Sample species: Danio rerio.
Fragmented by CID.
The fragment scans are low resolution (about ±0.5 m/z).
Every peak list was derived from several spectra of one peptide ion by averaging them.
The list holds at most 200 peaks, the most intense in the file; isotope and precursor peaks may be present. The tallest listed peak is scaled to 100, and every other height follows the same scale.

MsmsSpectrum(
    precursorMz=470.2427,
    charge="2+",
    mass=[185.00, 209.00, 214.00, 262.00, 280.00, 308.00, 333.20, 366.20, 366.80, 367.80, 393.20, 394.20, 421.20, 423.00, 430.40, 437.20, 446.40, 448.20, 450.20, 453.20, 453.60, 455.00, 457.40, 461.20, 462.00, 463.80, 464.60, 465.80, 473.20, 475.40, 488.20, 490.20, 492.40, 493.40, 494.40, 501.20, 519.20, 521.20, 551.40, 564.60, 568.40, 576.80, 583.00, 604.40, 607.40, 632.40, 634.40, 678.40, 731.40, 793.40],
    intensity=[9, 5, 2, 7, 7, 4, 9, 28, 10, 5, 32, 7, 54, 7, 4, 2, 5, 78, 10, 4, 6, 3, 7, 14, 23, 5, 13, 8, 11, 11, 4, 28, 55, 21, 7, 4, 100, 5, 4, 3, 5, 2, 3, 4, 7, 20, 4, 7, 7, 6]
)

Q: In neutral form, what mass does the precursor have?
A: 938.471 Da, which is the difference m/z − 1.00728 multiplied by 2.

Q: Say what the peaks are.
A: y3+ +ADK 333.20, y4+ +D 448.20, y5+ +A 519.20, y6+ +I 632.40, y7+ +V 731.40, y7++ 366.20, b4+ 421.20, b5+ +A 492.40, b6+ +D 607.40, b7+ +A 678.40, b8+ +D 793.40, y5-H2O+ 501.20, prec-H2O++ 461.20, b5+ isotope 493.40

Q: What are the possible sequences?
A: Q(-17.03)PVIADADK
Conf.: 99%
Competing matches: none close

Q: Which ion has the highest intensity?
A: The annotation at m/z 519.20 is y5+, which stands for the last 5 residues (ADADK), charge 1+.